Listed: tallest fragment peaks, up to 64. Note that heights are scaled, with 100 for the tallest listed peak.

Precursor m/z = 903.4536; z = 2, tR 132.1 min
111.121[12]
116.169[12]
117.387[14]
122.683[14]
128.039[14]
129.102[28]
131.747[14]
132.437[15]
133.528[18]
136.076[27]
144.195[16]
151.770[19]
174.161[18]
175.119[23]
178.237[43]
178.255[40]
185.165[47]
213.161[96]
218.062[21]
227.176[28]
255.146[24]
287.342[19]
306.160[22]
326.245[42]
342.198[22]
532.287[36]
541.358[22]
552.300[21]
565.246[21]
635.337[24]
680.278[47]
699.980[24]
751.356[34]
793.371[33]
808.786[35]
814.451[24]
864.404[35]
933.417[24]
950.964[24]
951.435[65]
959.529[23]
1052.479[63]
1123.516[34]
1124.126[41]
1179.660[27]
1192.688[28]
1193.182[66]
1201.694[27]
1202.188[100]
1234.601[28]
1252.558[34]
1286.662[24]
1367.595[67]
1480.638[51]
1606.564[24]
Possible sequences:
* VLLLDEATSALDSDSEK, 99%
Elemental formula: C76H128N18O32
Calculated mass: 1804.8942 Da
Precursor mass error: -0.9 ppm
Residues the ladder does not order: V1-L2, S13-K17
Fragment assignments: y_5 = 565.246 | y_6 = 680.278 | y_7 = 793.371 | y_8 = 864.404 | y_9 = 951.435 | y_10 = 1052.479 | y_11 = 1123.516 | y_12 = 1252.558 | y_13 = 1367.595 | b_2 = 213.161 | b_3 = 326.245 | y_1-H2O = 129.102 | y_9-H2O = 933.417 | a_2 = 185.165

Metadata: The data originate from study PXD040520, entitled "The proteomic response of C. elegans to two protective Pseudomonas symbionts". The sample was obtained from Caenorhabditis elegans. The study asks how two protective Pseudomonas isolates from the natural C. elegans microbiota change the host proteome. Wild-type worms were raised on peptone-free medium plates with lawns of P. lurida MYb11, P. fluorescens MYb115 or the control E. coli OP50, and were harvested as young adults, with four biological replicates per diet. Recorded for this sample: material: whole body; genotype: wild type; treatment: Escherichia coli OP50 (control); time: 12 h post L4 (young adult); medium: peptone-free medium plates. The protease here was trypsin. Spectra were recorded on Orbitrap Fusion Lumos using HCD fragmentation.